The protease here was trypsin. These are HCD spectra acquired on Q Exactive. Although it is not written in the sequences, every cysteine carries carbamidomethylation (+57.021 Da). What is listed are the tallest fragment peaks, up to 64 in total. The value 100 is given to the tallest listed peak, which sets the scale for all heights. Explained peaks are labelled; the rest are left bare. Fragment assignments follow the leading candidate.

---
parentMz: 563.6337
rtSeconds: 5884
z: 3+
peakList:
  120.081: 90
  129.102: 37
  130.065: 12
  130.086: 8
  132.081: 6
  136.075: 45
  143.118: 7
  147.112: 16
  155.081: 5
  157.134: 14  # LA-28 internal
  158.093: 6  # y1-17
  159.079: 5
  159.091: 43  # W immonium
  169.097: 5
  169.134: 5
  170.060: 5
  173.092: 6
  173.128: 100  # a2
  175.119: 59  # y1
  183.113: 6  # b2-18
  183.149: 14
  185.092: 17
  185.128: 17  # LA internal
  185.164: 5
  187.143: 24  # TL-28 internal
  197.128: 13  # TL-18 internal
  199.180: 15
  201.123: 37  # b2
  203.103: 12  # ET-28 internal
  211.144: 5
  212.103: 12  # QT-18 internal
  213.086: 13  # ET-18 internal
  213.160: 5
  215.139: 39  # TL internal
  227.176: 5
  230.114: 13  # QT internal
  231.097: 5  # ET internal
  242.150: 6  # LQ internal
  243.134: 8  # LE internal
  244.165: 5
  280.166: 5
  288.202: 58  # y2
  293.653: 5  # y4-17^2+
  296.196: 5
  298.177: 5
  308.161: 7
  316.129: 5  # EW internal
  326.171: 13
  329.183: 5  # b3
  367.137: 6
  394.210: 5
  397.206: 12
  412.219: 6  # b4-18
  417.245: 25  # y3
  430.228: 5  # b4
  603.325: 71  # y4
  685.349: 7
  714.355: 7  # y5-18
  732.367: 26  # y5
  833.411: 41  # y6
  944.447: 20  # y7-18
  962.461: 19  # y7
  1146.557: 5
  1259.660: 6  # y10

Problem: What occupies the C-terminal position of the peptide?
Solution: It is arginine (R).

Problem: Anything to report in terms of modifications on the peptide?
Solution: No reportable modification.

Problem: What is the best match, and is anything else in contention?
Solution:
  SLQTLALETEWELR (0.99)

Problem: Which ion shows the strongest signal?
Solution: What appears at m/z 173.128 is a2, namely the first 2 residues (SL), charge 1+, minus CO.

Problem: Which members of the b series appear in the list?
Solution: b2, b3 and b4.

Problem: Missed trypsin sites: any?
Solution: No site was missed.